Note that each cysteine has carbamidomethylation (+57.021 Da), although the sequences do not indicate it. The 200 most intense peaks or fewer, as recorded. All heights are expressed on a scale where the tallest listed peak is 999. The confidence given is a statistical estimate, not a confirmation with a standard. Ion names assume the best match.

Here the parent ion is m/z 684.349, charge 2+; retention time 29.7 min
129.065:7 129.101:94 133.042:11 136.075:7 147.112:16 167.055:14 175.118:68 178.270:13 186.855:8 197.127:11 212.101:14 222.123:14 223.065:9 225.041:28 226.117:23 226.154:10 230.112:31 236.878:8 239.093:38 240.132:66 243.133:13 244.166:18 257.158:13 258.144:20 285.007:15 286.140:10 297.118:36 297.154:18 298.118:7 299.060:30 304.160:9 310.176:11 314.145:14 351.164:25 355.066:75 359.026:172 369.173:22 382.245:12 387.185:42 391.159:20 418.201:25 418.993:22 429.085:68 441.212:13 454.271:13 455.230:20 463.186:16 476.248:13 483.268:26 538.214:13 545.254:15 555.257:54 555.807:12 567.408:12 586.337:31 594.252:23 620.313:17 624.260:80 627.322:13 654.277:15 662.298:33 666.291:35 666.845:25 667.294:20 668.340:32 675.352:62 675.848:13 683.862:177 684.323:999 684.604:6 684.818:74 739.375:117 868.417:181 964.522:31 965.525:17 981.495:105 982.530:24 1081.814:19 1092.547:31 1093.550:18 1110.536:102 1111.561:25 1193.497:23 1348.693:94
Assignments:
- y(1) +R, 175.118
- y(2) +E, 304.160
- y(3) +N, 418.201
- y(4) +H, 555.257
- y(5) +I, 668.340
- y(6) +A, 739.375
- y(7) +E, 868.417
- y(8) +I, 981.495
- y(9) +E, 1110.536
- b(2) +EK, 258.144
- b(3) +E, 387.185
- y(9)-H2O, 1092.547
- b(2)-H2O, 240.132
- b(3)-H2O, 369.173
- prec-H2O++, 675.352
- prec-H2O++ iso1, 675.848
- y(9)-H2O iso1, 1093.550
Hits:
* EKEIEAIHNER, 99%
Calculated mass: 1366.6841 Da; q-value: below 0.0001; Source protein: Cilia- and flagella-associated protein 91 (g.29663, A0A1B6FAT7); Location: 107-117; Residues whose order the peaks leave open: E1-K2

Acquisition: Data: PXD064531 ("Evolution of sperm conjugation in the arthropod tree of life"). The sample: organism: Cuerna striata; material: spermatostyles (pooled from several males); extract: SDS-PAGE gel slice, in-gel tryptic digest; fraction: gel slice 2. The proteins were cleaved with trypsin. Analysis was carried out on Orbitrap Fusion Lumos.